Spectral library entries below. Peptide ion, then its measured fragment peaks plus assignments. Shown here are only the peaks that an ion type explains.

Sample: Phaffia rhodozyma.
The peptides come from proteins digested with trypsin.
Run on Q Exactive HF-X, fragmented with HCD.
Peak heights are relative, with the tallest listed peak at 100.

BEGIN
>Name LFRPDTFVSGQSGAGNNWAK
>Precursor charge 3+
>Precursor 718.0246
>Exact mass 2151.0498
#peak_mz	Height (%)	annotation
120.081	52	imm F
129.102	15	y1-H2O
130.086	9	y1-NH3
145.061	38	internal SG
147.113	24	y1
159.092	12	imm W
186.087	24	internal GQ
187.108	10	internal VS
218.150	21	y2
273.119	29	internal SGQ
404.229	16	y3
417.260	24	b3
439.232	12	b7++
488.765	16	b8++
507.742	10	y10-H2O++
518.273	11	y4
532.280	13	b9++
629.339	23	b5
689.336	60	y6
730.388	31	b6
760.373	28	y7
817.394	81	y8
849.460	15	a7
877.457	100	b7
904.427	81	y9
948.530	33	a8
976.524	80	b8
1015.463	11	y10-NH3
1063.556	25	b9
1089.510	10	y11
1120.580	24	b10
1176.538	28	y12
1248.632	14	b11
END
Confidence: 0.99